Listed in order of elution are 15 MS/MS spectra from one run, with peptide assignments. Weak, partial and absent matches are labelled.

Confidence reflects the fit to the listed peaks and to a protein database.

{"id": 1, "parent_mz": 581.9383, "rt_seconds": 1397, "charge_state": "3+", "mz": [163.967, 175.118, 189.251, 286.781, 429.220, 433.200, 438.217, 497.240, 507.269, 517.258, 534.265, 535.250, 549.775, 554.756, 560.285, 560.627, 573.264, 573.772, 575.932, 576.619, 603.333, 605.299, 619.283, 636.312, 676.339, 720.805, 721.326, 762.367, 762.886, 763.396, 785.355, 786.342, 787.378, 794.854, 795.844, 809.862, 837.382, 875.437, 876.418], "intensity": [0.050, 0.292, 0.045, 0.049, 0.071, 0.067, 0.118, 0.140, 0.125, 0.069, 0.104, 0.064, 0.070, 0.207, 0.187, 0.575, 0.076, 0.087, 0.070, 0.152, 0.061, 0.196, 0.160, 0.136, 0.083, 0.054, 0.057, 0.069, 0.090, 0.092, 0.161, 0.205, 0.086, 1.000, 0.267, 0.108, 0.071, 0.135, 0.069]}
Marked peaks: 175.118 y1, 497.240 y8^2+, 507.269 b2, 554.756 y9^2+, 575.932 parent-H2O^3+, 619.283 y10^2+, 636.312 b3, 785.355 b11^2+, 837.382 y7
First choice: [TMTpro]-SDEDRYQNGAER
Match probability: 0.70
Could also be: none in contention

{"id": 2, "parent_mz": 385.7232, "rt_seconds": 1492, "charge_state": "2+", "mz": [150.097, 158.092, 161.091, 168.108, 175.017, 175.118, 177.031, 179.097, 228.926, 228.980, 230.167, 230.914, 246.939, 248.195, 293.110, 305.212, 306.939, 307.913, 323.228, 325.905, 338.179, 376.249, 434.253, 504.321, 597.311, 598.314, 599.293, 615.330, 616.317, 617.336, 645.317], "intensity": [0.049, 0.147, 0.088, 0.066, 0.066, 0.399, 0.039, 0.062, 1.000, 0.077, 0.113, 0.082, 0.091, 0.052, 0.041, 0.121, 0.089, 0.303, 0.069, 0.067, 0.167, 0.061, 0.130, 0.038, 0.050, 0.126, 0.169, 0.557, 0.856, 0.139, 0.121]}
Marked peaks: none
First choice: no reliable match

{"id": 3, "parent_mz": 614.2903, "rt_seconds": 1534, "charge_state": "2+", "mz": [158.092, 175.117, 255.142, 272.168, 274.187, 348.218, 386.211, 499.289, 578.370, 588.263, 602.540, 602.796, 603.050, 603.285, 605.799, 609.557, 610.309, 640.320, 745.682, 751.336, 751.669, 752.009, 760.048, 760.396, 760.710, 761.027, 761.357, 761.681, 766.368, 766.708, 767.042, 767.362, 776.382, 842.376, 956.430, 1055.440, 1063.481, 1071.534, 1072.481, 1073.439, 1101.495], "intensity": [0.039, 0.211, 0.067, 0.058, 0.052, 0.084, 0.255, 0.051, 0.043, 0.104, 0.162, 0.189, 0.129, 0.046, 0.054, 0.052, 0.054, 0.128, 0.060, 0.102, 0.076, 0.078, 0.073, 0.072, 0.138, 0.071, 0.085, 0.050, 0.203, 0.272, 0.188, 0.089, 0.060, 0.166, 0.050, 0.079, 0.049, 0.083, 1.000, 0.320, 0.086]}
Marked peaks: 158.092 y1-NH3, 175.117 y1, 255.142 y2-NH3, 272.168 y2, 386.211 y3, 588.263 y5, 640.320 b3, 842.376 b5, 956.430 b6
First choice: [TMTpro]-GYDSDNPR
Match probability: 0.55
Could also be: none in contention

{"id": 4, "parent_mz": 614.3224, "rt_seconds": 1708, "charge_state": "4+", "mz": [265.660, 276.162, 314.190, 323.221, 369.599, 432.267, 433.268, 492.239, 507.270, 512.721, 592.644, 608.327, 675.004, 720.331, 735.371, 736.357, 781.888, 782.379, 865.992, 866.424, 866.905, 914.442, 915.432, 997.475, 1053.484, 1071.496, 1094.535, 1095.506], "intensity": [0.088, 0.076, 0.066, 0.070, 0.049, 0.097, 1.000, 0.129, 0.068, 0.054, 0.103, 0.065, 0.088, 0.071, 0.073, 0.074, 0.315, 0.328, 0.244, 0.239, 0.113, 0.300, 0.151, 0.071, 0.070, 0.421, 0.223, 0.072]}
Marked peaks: 433.268 b1, 781.888 y15^2+, 914.442 y18^2+, 915.432 b15-NH3^2+, 997.475 y10, 1094.535 y11
First choice: [TMTpro]-QPPPPAPPHHPAGTC[Carbamidomethyl]PAAPPR
Match probability: 0.85
Could also be: none in contention
Mods: a TMTpro tag on the N-terminus and carbamidomethylation on C15
Matched intensity: 44%
Residues the ladder does not order: P4-A6, P7-H10, A12-R21

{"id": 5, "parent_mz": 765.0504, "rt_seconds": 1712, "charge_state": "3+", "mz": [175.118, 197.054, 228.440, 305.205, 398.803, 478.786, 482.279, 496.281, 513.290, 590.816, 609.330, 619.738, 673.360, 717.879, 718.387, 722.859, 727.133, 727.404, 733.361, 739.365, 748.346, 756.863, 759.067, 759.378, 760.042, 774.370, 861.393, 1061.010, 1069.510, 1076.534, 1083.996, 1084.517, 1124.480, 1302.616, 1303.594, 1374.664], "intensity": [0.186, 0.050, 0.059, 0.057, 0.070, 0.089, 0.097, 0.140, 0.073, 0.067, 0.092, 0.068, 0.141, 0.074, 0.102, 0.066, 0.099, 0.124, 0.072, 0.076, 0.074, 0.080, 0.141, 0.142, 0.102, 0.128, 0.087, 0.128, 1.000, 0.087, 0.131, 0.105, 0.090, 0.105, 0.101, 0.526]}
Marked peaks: 175.118 y1, 496.281 b6^2+, 609.330 b8^2+, 673.360 b9^2+, 759.378 parent-NH3^3+, 774.370 y7, 1302.616 y12
First choice: [TMTpro]-ARPSQFPEQSSSAQQNAR
Match probability: 0.80
Could also be: none in contention

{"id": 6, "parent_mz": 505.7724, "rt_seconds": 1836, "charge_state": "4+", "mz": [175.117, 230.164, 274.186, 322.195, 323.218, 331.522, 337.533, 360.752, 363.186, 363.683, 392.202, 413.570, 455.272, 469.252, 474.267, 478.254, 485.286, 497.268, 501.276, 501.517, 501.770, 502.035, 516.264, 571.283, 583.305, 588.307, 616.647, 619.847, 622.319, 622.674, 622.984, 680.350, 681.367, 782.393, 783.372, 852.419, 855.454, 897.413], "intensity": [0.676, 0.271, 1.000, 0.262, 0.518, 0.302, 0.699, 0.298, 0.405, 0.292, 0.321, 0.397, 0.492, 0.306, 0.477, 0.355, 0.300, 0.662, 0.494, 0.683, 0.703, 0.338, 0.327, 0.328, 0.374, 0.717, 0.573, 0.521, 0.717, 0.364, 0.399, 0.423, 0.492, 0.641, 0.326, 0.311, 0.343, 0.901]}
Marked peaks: none
First choice: no confident match

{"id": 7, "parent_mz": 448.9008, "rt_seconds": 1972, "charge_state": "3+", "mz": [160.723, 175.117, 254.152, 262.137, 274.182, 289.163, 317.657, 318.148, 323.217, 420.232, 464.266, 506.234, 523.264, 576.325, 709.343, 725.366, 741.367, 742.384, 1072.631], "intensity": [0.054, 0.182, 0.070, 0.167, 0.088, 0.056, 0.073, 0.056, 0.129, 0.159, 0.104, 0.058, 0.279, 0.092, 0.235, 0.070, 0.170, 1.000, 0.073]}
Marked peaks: 175.117 y1, 262.137 y4^2+, 289.163 y2, 420.232 b1, 506.234 y4-NH3, 523.264 y4, 709.343 b4
First choice: [TMTpro]-DMTGLPHNR
Match probability: 0.90
Could also be: none in contention
Mods: a TMTpro tag on the N-terminus
Matched intensity: 36%
Residues the ladder does not order: M2-G4, P6-H7

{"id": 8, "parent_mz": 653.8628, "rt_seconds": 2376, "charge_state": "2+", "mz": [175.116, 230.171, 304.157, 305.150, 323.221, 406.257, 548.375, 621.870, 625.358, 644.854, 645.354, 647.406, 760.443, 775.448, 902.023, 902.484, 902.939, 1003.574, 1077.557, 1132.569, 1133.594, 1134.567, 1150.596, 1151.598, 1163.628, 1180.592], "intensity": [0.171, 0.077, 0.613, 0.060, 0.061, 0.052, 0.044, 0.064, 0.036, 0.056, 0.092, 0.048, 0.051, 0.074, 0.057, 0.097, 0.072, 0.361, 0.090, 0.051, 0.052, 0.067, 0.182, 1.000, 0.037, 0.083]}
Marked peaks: 175.116 y1, 304.157 y2, 406.257 b1, 644.854 parent-H2O^2+, 645.354 parent-NH3^2+, 647.406 b3, 775.448 b4, 1003.574 b6
First choice: [TMTpro]-TQLQLDER
Match probability: 0.75
Could also be: none in contention

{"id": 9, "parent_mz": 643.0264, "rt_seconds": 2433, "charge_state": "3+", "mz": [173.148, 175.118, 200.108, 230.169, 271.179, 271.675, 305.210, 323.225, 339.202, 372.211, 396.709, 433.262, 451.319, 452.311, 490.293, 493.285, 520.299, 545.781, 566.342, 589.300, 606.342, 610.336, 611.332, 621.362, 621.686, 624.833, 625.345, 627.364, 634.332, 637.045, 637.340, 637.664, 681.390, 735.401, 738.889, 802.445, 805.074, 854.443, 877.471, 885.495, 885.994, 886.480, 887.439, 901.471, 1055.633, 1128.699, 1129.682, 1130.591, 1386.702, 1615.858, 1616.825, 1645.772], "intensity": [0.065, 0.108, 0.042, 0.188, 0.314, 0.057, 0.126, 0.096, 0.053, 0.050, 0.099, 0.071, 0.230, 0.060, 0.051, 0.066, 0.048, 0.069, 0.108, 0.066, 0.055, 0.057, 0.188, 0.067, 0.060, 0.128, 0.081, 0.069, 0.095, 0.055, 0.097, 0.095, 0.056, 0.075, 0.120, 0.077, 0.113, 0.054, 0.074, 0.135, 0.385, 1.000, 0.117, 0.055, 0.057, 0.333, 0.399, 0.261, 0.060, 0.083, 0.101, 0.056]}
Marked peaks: 339.202 b3^2+, 396.709 b4^2+, 451.319 y1, 566.342 y2, 589.300 b8^2+, 624.833 b9^2+, 738.889 b11^2+
First choice: [TMTpro]-ERSDALNSAIDK[TMTpro]
Match probability: 0.60
Could also be: none in contention

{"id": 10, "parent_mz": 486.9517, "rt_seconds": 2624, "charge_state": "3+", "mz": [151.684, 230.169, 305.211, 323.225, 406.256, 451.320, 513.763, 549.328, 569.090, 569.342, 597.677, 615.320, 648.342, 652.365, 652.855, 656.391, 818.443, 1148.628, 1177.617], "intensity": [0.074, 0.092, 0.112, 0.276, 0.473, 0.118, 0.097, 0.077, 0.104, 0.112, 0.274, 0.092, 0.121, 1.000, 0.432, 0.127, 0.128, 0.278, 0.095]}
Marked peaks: none
First choice: no confident match

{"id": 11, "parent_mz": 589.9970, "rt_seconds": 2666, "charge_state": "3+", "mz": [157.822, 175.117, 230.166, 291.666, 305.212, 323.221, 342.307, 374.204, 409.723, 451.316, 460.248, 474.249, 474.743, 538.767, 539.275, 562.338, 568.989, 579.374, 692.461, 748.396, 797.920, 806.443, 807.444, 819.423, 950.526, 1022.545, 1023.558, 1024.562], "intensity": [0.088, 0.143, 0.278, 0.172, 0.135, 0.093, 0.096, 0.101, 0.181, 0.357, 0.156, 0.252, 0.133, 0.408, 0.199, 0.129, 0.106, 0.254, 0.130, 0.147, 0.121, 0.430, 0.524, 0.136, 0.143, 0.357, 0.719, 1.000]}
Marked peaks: 291.666 b3-H2O^2+, 305.212 intact tag, 374.204 b4^2+, 409.723 b5^2+, 451.316 y1, 474.249 b6^2+, 538.767 b7^2+, 562.338 y2-NH3, 579.374 y2, 692.461 y3, 950.526 y5
First choice: [TMTpro]-GHTFAEELQK[TMTpro]
Match probability: 0.95
Could also be: none in contention
Mods: a TMTpro tag on the N-terminus and a TMTpro tag on K10
Matched intensity: 32%
Residues the ladder does not order: G1-F4

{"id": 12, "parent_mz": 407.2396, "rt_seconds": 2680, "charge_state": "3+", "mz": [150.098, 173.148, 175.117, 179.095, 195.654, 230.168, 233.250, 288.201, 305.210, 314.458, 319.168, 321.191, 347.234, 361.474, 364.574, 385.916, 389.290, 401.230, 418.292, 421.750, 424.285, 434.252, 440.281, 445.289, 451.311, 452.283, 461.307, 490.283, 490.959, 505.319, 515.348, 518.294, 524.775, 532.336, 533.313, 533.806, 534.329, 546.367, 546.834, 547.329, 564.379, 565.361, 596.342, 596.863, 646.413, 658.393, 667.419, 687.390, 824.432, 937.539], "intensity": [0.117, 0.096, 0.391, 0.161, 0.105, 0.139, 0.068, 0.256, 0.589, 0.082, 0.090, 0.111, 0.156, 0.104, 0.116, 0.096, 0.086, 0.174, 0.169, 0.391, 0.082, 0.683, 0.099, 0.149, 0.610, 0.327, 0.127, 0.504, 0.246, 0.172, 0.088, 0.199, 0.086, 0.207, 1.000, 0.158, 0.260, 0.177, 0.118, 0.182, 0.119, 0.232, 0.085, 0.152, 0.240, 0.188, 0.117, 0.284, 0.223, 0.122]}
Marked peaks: none
First choice: not identified

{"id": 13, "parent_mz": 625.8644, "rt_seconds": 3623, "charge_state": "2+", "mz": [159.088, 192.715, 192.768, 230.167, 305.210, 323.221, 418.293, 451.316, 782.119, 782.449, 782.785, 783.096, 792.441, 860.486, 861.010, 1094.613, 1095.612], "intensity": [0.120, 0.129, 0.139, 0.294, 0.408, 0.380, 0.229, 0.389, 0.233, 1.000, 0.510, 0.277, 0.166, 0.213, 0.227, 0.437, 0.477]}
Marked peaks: none
First choice: none found

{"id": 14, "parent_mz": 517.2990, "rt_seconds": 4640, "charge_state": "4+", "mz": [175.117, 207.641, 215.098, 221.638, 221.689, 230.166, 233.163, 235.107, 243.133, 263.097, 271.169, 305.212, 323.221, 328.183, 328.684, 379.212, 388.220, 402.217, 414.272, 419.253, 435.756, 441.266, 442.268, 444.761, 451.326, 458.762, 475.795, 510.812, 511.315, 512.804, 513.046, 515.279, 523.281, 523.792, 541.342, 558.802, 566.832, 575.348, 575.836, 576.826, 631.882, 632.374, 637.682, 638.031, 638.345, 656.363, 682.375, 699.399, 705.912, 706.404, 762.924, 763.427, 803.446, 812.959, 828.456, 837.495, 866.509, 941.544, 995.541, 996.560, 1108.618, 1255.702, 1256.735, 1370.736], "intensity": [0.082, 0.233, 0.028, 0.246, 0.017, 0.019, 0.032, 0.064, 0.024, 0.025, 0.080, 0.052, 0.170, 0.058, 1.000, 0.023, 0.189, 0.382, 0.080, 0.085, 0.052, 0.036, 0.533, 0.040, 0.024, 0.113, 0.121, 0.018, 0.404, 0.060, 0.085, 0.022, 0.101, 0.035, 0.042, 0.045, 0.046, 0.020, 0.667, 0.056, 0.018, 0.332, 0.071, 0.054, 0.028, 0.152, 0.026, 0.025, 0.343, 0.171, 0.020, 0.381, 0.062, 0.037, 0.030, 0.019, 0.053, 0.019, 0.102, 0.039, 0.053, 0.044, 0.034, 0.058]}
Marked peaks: none
First choice: none found

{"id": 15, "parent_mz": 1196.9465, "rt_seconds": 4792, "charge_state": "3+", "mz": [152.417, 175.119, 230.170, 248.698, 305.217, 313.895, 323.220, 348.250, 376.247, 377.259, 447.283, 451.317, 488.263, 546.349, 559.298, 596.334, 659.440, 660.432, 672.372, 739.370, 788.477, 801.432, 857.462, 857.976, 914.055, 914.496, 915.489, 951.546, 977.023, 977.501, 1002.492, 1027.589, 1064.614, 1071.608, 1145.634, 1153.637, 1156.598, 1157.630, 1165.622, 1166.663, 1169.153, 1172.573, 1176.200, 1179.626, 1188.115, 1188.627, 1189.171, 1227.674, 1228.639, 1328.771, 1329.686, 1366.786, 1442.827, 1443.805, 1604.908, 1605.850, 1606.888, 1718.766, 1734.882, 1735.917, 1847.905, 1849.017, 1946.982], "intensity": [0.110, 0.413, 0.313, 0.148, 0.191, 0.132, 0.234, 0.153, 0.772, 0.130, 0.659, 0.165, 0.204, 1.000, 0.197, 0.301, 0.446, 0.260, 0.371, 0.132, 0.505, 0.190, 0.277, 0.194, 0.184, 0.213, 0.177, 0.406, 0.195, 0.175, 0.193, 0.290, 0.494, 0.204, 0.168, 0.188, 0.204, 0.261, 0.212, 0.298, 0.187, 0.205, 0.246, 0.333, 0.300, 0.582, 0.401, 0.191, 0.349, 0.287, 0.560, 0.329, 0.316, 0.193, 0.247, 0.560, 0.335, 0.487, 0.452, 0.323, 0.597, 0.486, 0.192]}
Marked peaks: none
First choice: none found

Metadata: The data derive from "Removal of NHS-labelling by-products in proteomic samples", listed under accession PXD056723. Species in the dataset: Homo sapiens and Bos taurus. Protease used: trypsin. The peptide ions were fragmented by HCD; the mass spectrometer was Orbitrap Ascend.